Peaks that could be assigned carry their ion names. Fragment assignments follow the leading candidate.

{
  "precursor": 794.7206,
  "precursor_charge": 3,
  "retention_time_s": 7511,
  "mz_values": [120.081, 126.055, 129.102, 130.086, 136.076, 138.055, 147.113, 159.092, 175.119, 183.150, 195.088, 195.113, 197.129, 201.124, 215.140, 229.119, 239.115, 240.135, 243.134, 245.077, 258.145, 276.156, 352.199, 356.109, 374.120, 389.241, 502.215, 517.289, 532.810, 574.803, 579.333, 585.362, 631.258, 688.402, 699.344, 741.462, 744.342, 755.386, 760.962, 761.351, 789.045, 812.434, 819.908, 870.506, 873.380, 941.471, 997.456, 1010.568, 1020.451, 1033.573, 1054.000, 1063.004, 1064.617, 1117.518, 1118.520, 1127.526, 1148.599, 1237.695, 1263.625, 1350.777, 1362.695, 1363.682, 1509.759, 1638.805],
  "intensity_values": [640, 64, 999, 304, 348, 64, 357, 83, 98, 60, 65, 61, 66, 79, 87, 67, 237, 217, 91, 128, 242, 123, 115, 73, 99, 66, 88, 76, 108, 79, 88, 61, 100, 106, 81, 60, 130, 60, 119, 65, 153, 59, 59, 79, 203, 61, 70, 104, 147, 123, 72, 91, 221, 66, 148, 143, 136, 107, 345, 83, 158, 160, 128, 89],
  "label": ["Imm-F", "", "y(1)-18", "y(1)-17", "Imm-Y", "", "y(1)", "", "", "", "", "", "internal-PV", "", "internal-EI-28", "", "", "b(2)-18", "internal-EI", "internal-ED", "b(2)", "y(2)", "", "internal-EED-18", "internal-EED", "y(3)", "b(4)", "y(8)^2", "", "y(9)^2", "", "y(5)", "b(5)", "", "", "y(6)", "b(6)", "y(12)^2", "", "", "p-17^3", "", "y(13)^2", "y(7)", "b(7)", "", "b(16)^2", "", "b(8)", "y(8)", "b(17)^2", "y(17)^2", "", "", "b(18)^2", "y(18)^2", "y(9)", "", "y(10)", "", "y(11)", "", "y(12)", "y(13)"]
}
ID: KEEDEIEFVDDYERPVLEK
Certainty: 0.99
Alternatives: none in contention
Modifications: none
Formula: C105H160N24O39
Monoisotopic mass: 2381.1275 Da
Precursor mass error: +5.3 ppm
Backbone bonds with an ion: 16 of 18
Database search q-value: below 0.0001
Stretches of unproven order: E3-D4, P15-V16

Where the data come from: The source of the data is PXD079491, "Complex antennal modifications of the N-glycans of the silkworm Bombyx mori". Sample: Bombyx mori. The sample: extract: HILIC glycopeptide enrichment, trypsin in-solution digest. Digestion protease: trypsin. Recorded with HCD fragmentation (instrument: Q Exactive HF).